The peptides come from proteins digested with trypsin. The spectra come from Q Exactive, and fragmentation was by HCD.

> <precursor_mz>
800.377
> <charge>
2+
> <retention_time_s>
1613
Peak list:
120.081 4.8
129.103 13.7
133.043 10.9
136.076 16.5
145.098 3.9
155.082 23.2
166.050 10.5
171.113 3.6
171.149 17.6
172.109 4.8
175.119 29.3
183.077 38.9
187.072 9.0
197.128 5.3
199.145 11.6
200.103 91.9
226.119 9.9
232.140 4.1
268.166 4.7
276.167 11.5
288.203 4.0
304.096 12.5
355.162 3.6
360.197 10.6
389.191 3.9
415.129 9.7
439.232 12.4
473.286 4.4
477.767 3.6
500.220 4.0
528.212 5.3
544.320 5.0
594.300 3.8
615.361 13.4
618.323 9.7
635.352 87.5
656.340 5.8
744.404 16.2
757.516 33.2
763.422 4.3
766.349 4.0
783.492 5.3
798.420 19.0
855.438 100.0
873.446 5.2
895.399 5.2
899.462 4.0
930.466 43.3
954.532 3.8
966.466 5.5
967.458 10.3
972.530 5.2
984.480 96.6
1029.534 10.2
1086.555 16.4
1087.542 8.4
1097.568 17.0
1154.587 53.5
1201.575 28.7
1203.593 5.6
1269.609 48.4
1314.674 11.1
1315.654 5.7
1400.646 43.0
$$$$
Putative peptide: AQMDGLEGYPVYTR
Probability correct: 0.99
Monoisotopic mass: 1598.7399 Da | Explained intensity: 64% | Bond coverage: 11 of 13 | Observed mass: 1598.739 Da | Stretches of unproven order: A1-Q2, P10-V11
Annotation: y7 = 855.438 | y8 = 984.480 | b2 = 200.103 | y5 = 635.352 | y10 = 1154.587 | y11 = 1269.609 | y12 = 1400.646 | b2-NH3 = 183.077 | y1 = 175.119 | y6 = 798.420 | y9 = 1097.568 | Imm-Y = 136.076 | internal MDG = 304.096 | y3 = 439.232 | y2 = 276.167 | y8-NH3 = 967.458 | y5-NH3 = 618.323 | internal EG = 187.072 | y8-H2O = 966.466 | internal PV = 197.128 | a2 = 172.109 | internal GL = 171.113
Apparently also in the isolation window: VVINKDTTTIIDGVGEEAAIQGR/3 at m/z 800.43, with b2 = 199.145 | y2 = 232.140 | y3 = 360.197 | y4 = 473.286 | y5 = 544.320 | y6 = 615.361 | y7 = 744.404 | y8 = 873.446 | y9 = 930.466 | y10 = 1029.534 | y11 = 1086.555 | y13 = 1314.674